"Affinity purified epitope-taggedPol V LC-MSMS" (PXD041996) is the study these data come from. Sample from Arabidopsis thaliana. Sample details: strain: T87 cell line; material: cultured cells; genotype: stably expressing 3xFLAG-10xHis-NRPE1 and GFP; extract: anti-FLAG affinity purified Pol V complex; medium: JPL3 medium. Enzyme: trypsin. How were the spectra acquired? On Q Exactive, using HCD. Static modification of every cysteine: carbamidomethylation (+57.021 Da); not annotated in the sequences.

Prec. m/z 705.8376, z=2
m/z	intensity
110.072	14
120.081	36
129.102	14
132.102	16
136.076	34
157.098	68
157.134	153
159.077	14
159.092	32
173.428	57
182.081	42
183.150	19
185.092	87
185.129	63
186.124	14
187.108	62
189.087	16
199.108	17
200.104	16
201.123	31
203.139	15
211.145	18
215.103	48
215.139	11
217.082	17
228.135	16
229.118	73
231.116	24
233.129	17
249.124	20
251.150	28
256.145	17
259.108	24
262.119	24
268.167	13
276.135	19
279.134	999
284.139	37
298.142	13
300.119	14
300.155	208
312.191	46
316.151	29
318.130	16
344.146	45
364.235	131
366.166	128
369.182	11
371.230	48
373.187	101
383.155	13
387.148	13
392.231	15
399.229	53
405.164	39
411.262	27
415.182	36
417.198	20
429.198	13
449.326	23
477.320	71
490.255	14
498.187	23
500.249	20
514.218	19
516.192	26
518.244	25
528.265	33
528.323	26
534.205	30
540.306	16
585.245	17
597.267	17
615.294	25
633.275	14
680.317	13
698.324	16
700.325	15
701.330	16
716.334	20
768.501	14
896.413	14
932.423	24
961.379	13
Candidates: {"AIDVESTTDISPY": 0.99}
Modified residues: none
Formula: C61H95N13O25
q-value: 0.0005
Observed mass: 1409.661 Da
Residues the ladder does not order: A1-I2, T7-D9
Marked peaks: {"136.08": "imm Y", "157.10": "internal-SP-CO", "157.13": "a(2)", "182.08": "y(1)", "185.09": "internal-SP", "185.13": "b(2)", "187.11": "internal-DV-CO", "189.09": "internal-ST", "201.12": "internal-IS", "215.10": "internal-DV", "217.08": "internal-ES", "229.12": "internal-ID", "279.13": "y(2)", "298.14": "internal-VES-H2O", "300.12": "internal-EST-H2O", "300.16": "b(3)", "316.15": "internal-VES", "318.13": "internal-EST", "344.15": "internal-DVE", "366.17": "y(3)", "371.23": "a(4)", "399.23": "b(4)", "405.16": "internal-STTD", "417.20": "internal-VEST", "528.27": "b(5)", "615.29": "b(6)", "932.42": "b(9)"}